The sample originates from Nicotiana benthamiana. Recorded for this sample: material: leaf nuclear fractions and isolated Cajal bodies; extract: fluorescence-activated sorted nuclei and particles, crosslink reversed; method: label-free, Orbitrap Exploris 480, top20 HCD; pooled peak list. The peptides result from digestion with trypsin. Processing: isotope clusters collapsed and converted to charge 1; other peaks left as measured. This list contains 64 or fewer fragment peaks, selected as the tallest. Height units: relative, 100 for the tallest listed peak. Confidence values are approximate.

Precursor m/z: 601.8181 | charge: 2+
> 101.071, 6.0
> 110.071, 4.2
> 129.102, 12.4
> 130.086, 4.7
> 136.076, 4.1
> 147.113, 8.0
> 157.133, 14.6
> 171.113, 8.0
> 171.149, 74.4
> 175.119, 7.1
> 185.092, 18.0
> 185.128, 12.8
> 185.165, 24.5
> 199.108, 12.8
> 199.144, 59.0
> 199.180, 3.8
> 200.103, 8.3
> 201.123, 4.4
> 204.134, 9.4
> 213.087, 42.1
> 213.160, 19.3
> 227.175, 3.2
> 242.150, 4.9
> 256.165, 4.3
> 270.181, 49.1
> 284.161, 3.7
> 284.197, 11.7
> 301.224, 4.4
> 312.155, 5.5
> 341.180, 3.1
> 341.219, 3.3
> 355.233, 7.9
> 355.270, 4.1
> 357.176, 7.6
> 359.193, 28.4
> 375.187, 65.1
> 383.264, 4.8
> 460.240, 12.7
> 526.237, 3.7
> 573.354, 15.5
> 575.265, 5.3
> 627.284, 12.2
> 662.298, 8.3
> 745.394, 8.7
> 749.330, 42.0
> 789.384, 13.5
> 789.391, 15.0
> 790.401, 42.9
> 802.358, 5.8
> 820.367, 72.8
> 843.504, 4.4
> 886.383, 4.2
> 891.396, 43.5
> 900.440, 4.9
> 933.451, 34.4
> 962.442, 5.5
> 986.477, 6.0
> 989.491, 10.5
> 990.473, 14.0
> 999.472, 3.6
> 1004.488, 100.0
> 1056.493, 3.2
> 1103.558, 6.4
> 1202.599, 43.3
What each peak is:
- y1-H2O+, 129.102
- y1-NH3+, 130.086
- y1+, 147.113
- int AL-CO, 157.133
- int VA, 171.113
- a2+, 171.149
- int PD-CO, 185.092
- int AL, 185.128
- int TP, 199.108
- b2+, 199.144
- int PD, 213.087
- int ALA, 256.165
- b3+, 270.181
- int VAL, 284.197
- y3-H2O+, 341.180
- int VALA, 355.233
- a4+, 355.270
- y3+, 359.193
- b4+, 383.264
- y4+, 460.240
- y5+, 575.265
- y6+, 662.298
- y7+, 749.330
- y8-H2O+, 802.358
- y8+, 820.367
- y9+, 933.451
- y10-H2O+, 986.477
- y10+, 1004.488
- y11+, 1103.558
Possible sequences:
* VVALASSDTPDK - 99%
Mods: none
Elemental formula: C51H87N13O20
Calculated monoisotopic mass: 1201.6190 Da
Precursor mass error: +2.2 ppm
Intensity explained: 61%
Backbone bonds with an ion: 10 of 11
Measured neutral mass: 1201.622 Da
Residues whose order the peaks leave open: P10-D11